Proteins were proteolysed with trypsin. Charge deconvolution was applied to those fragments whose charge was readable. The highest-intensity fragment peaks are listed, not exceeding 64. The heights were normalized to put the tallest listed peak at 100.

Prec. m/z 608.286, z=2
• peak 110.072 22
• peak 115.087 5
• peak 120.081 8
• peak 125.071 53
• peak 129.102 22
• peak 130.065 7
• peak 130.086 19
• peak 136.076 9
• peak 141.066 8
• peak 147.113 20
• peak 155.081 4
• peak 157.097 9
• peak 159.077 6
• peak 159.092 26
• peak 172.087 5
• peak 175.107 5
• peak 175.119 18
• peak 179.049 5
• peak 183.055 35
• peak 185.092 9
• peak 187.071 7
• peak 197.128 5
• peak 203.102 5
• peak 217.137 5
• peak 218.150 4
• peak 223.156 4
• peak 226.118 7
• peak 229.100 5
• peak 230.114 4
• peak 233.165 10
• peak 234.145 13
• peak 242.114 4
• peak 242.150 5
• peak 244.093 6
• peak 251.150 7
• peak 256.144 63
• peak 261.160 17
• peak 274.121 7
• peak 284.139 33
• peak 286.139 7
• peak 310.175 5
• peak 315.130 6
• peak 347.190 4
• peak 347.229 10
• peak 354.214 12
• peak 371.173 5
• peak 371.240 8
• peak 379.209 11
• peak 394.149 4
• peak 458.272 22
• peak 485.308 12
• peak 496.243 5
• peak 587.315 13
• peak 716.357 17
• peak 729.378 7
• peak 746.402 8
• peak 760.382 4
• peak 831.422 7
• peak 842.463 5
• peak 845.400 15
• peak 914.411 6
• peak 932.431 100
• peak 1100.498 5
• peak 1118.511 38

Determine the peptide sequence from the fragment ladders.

The precursor is at m/z 608.286, its charge is 2+, and its neutral mass is 1214.557 Da.

Start at 19.018 (water plus a proton) and follow the y series from the C-terminus:
y1 175.119: +156.101 = R
y3 371.240: +196.121 = maybe P + V; order not shown
y4 458.272: +87.032 = S
y5 587.315: +129.043 = E
y6 716.357: +129.042 = E
y7 845.400: +129.043 = E
y8 932.431: +87.031 = S
y9 1118.511: +186.080 = W
Beyond the last y ion, up to the whole peptide (MH+): 97.05 = P

b ladder, read from the N-terminal end, beginning with a proton (1.007):
b2 284.139: +283.132 = maybe P + W; order not shown
b3 371.173: +87.034 = S

From these steps alone: PWSEEES[gap 196.121]R.

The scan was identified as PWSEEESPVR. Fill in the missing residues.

Gap 196.121 -> PV (196.121)
Total: 1214.557 Da calculated, 1214.557 Da from the precursor.

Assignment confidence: 99%
Identified fragments: 175.119 [y1] | 371.240 [y3] | 458.272 [y4] | 587.315 [y5] | 716.357 [y6] | 845.400 [y7] | 932.431 [y8] | 1118.511 [y9] | 284.139 [b2] | 371.173 [b3] | 354.214 [y3-17] | 1100.498 [y9-18] | 256.144 [a2] | 157.097 [int SP-28] | 185.092 [int SP] | 197.128 [int PV] | 274.121 [int WS] | 159.092 [imm W]